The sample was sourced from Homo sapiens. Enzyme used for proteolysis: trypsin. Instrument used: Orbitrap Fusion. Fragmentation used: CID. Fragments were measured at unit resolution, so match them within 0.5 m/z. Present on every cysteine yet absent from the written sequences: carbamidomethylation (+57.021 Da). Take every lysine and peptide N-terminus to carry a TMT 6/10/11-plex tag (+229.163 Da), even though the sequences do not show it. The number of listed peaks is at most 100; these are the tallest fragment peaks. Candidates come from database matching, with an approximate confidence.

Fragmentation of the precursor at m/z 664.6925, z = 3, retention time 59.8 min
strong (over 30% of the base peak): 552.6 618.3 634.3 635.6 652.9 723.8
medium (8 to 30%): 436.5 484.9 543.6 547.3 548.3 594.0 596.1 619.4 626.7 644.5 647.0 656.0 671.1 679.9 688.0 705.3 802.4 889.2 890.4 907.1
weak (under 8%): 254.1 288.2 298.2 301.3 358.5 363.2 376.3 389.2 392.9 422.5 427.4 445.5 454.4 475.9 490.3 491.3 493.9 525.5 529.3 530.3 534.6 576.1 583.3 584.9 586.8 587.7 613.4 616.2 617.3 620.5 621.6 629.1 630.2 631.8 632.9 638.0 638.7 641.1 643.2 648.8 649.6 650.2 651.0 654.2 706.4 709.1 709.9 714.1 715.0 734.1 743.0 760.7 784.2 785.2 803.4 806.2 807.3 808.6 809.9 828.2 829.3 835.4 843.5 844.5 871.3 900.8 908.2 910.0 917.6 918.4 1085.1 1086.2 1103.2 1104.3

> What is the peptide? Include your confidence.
{"APGYPSSPVTTASGTTLR": "99%"}

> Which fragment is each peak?
y3	389.2
y4	490.3
y5	547.3
y6	634.3
y7	705.3
y9(2+)	454.4
y11(2+)	552.6
y12(2+)	596.1
y14(2+)	688.0
b1	301.3
b4	618.3
b10(2+)	594.0
b11(2+)	644.5
b12(2+)	679.9
b13(2+)	723.8
y5-H2O	529.3
y6-H2O	616.2
b11-H2O(2+)	635.6
b6 or b15(2+)	802.4
y4 13C	491.3
y5-H2O 13C	530.3
y5 13C	548.3
b4 13C	619.4
y7 13C	706.4

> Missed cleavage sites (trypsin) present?
None present.

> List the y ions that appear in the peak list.
y3, y4, y5, y6, y7, y9, y11, y12 and y14.

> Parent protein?
Chromodomain-helicase-DNA-binding protein 8 (CHD8, Q9HCK8), residues 2513 to 2530.

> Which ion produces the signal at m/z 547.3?
Peak at m/z 547.3, assigned y5: the last 5 residues (GTTLR), charge 1+.